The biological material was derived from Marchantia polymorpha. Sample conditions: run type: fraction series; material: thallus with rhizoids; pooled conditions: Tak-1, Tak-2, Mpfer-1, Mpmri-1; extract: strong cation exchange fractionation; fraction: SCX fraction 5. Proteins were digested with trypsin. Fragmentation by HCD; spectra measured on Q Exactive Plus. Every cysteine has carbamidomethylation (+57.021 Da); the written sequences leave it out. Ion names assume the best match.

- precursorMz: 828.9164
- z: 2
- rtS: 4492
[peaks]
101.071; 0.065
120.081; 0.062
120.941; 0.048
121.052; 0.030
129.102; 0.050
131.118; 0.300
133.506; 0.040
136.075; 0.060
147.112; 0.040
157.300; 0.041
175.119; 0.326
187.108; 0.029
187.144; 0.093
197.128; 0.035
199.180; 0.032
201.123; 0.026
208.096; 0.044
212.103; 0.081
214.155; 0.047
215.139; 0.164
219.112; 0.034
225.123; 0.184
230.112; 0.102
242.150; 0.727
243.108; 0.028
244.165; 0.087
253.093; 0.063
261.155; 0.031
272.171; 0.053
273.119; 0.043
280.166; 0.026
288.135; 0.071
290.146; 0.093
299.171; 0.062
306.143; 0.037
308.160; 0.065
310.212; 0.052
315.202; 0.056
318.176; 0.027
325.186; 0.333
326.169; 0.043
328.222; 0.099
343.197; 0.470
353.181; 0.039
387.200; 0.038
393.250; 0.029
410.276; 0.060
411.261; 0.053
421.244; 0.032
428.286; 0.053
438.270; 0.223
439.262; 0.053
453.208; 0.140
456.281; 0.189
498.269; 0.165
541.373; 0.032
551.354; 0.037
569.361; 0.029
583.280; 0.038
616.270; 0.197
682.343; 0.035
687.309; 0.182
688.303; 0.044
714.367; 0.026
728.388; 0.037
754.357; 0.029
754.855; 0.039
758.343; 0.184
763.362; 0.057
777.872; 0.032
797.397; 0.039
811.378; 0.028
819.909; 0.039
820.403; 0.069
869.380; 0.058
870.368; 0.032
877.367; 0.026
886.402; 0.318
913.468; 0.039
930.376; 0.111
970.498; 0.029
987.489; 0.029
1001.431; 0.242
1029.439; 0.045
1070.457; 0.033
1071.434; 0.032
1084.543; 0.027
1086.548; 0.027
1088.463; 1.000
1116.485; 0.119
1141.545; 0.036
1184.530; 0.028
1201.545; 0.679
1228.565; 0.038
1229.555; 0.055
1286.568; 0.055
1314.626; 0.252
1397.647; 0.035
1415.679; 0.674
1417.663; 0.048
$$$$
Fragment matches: 101.071 imm. Q, 136.075 imm. Y, 175.119 y1, 187.144 int TL-28, 197.128 int TL-18, 201.123 int LS, 212.103 int QT-18, 214.155 a2, 215.139 int TL, 225.123 b2-17, 230.112 int QT, 242.150 b2, 273.119 y2-17, 290.146 y2, 306.143 int AAY, 310.212 int TLL-18, 315.202 a3, 325.186 b3-18, 326.169 b3-17, 328.222 int TLL, 343.197 b3, 428.286 a4, 438.270 b4-18, 453.208 y3, 456.281 b4, 541.373 a5, 551.354 b5-18, 569.361 b5, 616.270 y4, 687.309 y5, 758.343 y6, 763.362 y13-18^2, 819.909 precursor-18^2, 820.403 precursor-17^2, 869.380 y7-17, 886.402 y7, 1001.431 y8, 1070.457 y9-18, 1071.434 y9-17, 1088.463 y9, 1184.530 y10-17, 1201.545 y10, 1314.626 y11, 1415.679 y12
Possible identities: {"IQTLLSDQAAYYDR": 0.99}
Modifications: none | Calculated mass: 1655.8155 Da | Error: +1.7 ppm | Backbone bonds with an ion: 12 of 13 | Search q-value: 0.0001 | Organism: Marchantia polymorpha | Precursor neutral mass: 1655.818 Da | Order taken from the database: I1-Q2